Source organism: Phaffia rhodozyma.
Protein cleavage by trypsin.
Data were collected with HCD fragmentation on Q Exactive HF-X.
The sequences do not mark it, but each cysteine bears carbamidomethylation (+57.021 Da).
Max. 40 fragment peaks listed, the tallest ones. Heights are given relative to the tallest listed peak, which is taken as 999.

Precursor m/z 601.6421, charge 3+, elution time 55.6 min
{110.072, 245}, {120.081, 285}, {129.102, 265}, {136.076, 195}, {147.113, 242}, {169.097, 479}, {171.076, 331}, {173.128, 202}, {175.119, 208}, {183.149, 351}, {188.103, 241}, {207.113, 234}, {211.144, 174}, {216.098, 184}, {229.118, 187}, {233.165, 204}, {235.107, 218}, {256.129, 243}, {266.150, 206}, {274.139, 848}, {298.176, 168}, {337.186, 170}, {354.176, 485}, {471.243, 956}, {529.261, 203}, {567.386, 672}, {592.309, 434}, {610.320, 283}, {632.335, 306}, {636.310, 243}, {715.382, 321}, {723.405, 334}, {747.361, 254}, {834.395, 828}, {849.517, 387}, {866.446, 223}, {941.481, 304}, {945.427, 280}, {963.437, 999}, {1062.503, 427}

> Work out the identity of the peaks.
- 147.11: y1 +K
- 632.34: y4 +NK(+114.04)E
- 747.36: y5 +D
- 834.40: y6 +S
- 963.44: y7 +E
- 1062.50: y8 +V
- 216.10: b2 +QS
- 129.10: y1-H2O
- 945.43: y7-H2O
- 610.32: b6-H2O
- 723.41: b7-H2O
- 188.10: a2
- 298.18: internal-SPI

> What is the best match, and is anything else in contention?
QSPITTLVESDNK(+114.04)EK 0.99

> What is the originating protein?
Multidrug resistance-associated abc transporter (A0A0F7SL25), residues 742 to 756.

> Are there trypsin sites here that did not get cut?
There are none.

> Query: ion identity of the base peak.
Peak at m/z 963.437, assigned y7: the last 7 residues (ESDNKEK), charge 1+.